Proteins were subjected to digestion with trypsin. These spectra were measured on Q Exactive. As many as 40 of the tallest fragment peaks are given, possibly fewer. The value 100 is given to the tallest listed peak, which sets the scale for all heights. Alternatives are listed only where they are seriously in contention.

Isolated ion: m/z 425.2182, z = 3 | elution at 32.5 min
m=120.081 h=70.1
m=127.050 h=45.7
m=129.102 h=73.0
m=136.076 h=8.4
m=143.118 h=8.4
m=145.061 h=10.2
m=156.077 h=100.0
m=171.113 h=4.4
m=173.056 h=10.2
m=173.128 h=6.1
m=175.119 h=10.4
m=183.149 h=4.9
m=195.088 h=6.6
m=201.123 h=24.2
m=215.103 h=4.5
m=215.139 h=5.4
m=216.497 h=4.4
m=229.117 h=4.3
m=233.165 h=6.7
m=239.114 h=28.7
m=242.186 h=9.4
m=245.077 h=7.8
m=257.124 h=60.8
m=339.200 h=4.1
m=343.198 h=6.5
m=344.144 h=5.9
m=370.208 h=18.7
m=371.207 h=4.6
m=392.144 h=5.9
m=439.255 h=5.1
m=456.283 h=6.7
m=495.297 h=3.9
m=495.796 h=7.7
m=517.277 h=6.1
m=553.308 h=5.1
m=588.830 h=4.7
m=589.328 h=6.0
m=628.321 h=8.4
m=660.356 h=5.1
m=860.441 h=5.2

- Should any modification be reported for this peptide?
  No modification to report.

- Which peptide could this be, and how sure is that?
  GDLKVDEFITH (confidence 0.99)

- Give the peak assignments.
  m/z 156.08: y1
m/z 120.08: imm F
m/z 257.12: y2
m/z 239.11: y2-H2O
m/z 201.12: int DL-CO
m/z 370.21: y3
m/z 145.06: a2
m/z 173.06: b2
m/z 242.19: int LK
m/z 245.08: int DE
m/z 456.28: int DLKV
m/z 343.20: int KVD
m/z 517.28: y4
m/z 392.14: int DEF
m/z 344.14: int VDE
m/z 215.14: int IT
m/z 215.10: int VD
m/z 229.12: int DL
m/z 495.30: b5-H2O

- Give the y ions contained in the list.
  y1, y2, y3 and y4.

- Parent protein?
  S-(hydroxymethyl)glutathione dehydrogenase (CC77DRAFT_1023456, A0A177DDT2, Alternaria alternata), residues 346 to 356; it is shared, with other genes numbering 1.

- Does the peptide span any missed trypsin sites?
  The count is 1, after K4.